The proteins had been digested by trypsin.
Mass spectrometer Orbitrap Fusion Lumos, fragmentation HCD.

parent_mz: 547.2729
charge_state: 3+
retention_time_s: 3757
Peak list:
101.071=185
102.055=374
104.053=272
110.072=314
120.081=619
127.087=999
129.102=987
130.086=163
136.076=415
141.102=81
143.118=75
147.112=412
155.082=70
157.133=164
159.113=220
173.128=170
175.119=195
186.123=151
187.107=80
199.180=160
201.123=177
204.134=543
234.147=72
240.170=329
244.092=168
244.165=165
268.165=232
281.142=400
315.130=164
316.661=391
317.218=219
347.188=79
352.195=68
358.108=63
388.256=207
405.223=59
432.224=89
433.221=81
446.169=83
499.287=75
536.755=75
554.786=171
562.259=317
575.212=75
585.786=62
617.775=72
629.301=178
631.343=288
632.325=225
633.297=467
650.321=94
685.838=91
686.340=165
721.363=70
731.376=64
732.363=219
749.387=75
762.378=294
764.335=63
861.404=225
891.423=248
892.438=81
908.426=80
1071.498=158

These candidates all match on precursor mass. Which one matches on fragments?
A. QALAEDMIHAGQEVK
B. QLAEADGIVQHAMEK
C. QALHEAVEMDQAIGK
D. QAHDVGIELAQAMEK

Option C.

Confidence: 99%
Annotation: {"129.102": "y1-H2O", "204.134": "y2", "633.297": "b6-NH3", "147.112": "y1", "281.142": "b5-H2O++", "316.661": "b6-H2O++", "102.055": "immonium E", "562.259": "b5-NH3", "110.072": "immonium H", "762.378": "y7", "631.343": "y6", "104.053": "immonium M", "891.423": "y8", "861.404": "b8-NH3", "159.113": "y3++", "317.218": "y3", "732.363": "b7-NH3", "388.256": "y4", "101.071": "a1", "244.092": "DQ internal", "315.130": "DQA internal", "130.086": "y1-NH3", "186.123": "y2-H2O", "650.321": "b6", "446.169": "MDQA internal", "433.221": "b4-NH3", "187.107": "y2-NH3", "499.287": "y5-NH3", "749.387": "b7", "617.775": "b11-H2O++", "731.376": "b7-H2O"}